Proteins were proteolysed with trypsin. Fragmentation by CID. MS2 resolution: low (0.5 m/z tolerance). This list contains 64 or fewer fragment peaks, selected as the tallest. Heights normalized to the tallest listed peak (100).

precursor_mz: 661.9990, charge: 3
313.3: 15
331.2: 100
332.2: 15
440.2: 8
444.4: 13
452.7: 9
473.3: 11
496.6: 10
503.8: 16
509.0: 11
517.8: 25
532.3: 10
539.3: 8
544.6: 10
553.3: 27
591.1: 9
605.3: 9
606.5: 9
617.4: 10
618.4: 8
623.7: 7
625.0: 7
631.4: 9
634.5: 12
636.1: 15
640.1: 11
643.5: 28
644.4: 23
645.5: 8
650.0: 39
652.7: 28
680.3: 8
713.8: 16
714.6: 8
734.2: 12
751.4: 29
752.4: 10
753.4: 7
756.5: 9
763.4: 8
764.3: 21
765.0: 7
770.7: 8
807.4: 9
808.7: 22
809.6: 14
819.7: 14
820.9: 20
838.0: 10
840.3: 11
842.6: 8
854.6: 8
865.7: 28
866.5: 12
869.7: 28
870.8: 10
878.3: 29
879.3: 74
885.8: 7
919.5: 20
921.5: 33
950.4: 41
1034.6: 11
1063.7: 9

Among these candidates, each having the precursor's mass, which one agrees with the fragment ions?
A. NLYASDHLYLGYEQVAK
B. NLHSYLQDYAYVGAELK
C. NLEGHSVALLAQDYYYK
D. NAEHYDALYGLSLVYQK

Option C. Matched b and y ions: 4 for A, 4 for B, 17 for C and 3 for D.

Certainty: firm
Peaks accounted for:
* 440.2 = y6++
* 473.3 = y3
* 517.8 = b10++
* 532.3 = y8++
* 553.3 = b11++
* 617.4 = b12++
* 751.4 = y5
* 752.4 = y5 iso1
* 756.5 = b14++
* 838.0 = b15++
* 879.3 = y6
* 919.5 = b16++
* 921.5 = b9
* 950.4 = y7
* 1034.6 = b10